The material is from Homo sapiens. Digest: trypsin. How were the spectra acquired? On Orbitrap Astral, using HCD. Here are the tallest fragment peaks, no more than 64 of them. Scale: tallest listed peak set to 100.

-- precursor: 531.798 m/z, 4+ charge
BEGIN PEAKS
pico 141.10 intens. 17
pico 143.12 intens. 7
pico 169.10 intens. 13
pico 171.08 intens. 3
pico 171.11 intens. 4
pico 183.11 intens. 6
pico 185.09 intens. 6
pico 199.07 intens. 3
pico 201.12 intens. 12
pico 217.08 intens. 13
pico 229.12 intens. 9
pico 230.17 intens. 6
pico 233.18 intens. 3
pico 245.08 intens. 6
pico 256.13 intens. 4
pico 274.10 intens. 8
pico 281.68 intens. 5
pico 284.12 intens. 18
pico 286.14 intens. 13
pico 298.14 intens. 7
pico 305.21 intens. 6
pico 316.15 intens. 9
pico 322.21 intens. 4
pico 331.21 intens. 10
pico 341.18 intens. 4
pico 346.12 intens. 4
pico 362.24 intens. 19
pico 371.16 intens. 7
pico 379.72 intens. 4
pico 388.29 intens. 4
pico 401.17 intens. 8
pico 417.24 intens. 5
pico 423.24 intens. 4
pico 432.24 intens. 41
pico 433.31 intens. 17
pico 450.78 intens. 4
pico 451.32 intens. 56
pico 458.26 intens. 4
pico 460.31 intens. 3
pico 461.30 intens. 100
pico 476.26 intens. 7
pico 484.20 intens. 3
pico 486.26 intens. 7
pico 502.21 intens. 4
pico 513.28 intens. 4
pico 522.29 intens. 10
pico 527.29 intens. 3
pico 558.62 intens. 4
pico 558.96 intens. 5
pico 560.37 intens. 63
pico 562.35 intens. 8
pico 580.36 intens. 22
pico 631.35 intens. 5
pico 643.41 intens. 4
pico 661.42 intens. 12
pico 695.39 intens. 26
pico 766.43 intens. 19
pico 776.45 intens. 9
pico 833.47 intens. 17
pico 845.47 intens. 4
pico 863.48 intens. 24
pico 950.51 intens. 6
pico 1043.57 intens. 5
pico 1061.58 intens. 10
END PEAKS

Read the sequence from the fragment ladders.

Precursor m/z 531.798, charge 4+, neutral mass 2123.163 Da.

y fragments, read from the C-terminus, starting with one water and one proton (19.018):
y1 451.32: +432.30 = K(+304.21)
y2 580.36: +129.04 = E
y3 695.39: +115.03 = D
y4 766.43: +71.04 = A
y5 863.48: +97.05 = P
y6 950.51: +87.03 = S
Difference between MH+ and the last y ion: 1173.66 = a stretch of undetermined residues

Beginning at a proton (1.007), read the b ions from the N-terminus:
b1 362.24: +361.23 = G with the terminal +304.21
b2 461.30: +99.06 = V
b3 560.37: +99.07 = V
b4 661.42: +101.05 = T
b5 776.45: +115.03 = maybe D
b6 833.47: +57.02 = G
b8 1061.58: +228.11 = tentatively D + L/I, or E + V, or M + P, order unknown

b 1061.58 plus y 950.51 differs from the neutral mass plus two protons by 113.09 = L/I

Result: [+304.2071]-GVVT[gap 115.03]G[gap 228.11]LSPADEK[+304.2071], incomplete where a mass is shown. Read L as L or I.

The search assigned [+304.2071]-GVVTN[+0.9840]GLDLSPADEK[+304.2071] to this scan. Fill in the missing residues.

115.03 Da is N[+0.9840], whose residues add up to 115.027.
228.11 Da is LD, whose residues add up to 228.111.
The whole peptide comes to 2123.161 Da, against 2123.163 measured.

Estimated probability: 99%
Identified fragments: 141.10: PA-CO internal, 143.12: GL-CO internal, 169.10: PA internal, 171.11: GL internal, 183.11: VT-H2O internal, 185.09: SP internal, 199.07: TN[+0.9840]-H2O internal, 201.12: VT internal, 217.08: TN[+0.9840] internal, 229.12: LD internal, 245.08: DE internal, 256.13: SPA internal, 274.10: TN[+0.9840]G internal, 281.68: y2-H2O++, 284.12: PAD internal, 286.14: N[+0.9840]GL internal, 298.14: VTN[+0.9840]-H2O internal, 305.21: tag ion, 316.15: VTN[+0.9840] internal, 362.24: b1, 371.16: SPAD internal, 401.17: N[+0.9840]GLD internal, 423.24: y5-H2O++, 432.24: y5++, 433.31: a2, 451.32: y1, 461.30: b2, 527.29: p-H2O++++, 560.37: b3, 562.35: y2-H2O, 580.36: y2, 643.41: b4-H2O, 661.42: b4, 695.39: y3, 766.43: y4, 776.45: b5, 833.47: b6, 845.47: y5-H2O, 863.48: y5, 950.51: y6, 1043.57: b8-H2O, 1061.58: b8